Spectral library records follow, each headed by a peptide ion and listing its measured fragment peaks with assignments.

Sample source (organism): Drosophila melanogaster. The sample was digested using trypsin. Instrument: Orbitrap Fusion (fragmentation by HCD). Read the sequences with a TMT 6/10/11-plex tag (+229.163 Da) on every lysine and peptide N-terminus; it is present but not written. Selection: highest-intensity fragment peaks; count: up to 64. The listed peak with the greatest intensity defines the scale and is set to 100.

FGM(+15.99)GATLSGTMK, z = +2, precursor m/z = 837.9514
173.150 4
175.119 10
175.157 3
176.160 6
186.153 4
188.160 7
230.170 100 tag ion
248.181 14
273.212 4
287.192 6
288.203 4
301.244 3
315.259 5
343.254 10
344.213 3
349.244 30 a1
372.281 4
376.276 39 y1
377.239 11 b1
400.276 7
434.260 8 b2
471.313 11
473.330 6
475.344 8
507.317 11 y2
517.297 5 b3-CH4SO
543.354 4
572.361 3
574.319 4 b4-CH4SO
600.356 13
604.387 3
608.364 4 y3
617.361 5
645.356 8 b5-CH4SO
665.386 13 y4
672.396 5
690.407 3
699.425 4
705.435 4
746.404 9 b6-CH4SO
752.418 16 y5
783.940 4
784.442 4
796.948 4
804.504 5
805.451 4
805.953 99 precursor-CH4SO++
830.440 4
859.488 6 b7-CH4SO
865.502 11 y6
871.473 8
946.522 5 b8-CH4SO
966.550 7 y7
976.553 4
1003.541 3 b9-CH4SO
1037.587 4 y8
1094.609 11 y9
1104.590 4 b10-CH4SO
1177.650 4 y10-CH4SO
1234.668 9 y11-CH4SO
1381.738 5
1452.773 9
1453.773 20
1519.864 3
ID confidence: very high